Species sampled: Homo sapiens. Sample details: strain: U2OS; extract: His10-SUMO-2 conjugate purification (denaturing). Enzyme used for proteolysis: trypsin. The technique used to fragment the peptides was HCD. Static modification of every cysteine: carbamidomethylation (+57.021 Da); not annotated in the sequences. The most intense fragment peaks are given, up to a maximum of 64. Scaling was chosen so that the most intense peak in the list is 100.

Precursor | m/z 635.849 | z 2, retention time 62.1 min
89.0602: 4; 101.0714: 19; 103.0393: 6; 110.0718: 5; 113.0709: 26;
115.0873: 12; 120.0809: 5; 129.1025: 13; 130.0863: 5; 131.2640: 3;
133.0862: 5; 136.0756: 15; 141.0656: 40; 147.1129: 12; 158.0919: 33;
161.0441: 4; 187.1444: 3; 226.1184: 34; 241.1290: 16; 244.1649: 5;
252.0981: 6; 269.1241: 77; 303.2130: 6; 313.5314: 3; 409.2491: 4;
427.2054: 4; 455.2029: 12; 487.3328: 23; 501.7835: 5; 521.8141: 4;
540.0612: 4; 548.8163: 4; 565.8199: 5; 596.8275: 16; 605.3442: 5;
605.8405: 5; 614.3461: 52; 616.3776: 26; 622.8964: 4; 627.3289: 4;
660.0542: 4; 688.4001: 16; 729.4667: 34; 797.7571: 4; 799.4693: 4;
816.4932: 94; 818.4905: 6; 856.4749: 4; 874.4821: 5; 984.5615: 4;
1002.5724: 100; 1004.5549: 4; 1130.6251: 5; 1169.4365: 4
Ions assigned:
mz,ion
147.1129,y1 +K
303.2130,y2 +R
487.3328,y4 +LA
616.3776,y5 +E
729.4667,y6 +L
816.4932,y7 +S
1002.5724,y8 +W
501.7835,y8^2
1130.6251,y9 +Q
565.8199,y9^2
141.0656,b1 +(+43.01)-P
269.1241,b2 +Q
455.2029,b3 +W
129.1025,y1-H2O
130.0863,y1-NH3
799.4693,y7-NH3
984.5615,y8-H2O
252.0981,b2-NH3
113.0709,a1
241.1290,a2
427.2054,a3
627.3289,precursor-NH3^2
101.0714,Imm-Q
Candidates, best first: {"(+43.01)-PQWSLELARK": 0.99}
Modified residues: carbamylation on the N-terminus
Share of listed intensity explained: 66%
Backbone bonds with an ion: 8 of 9
Protein's organism: Homo sapiens
Measured neutral mass: 1269.683 Da
Order not shown by the fragments: L7-A8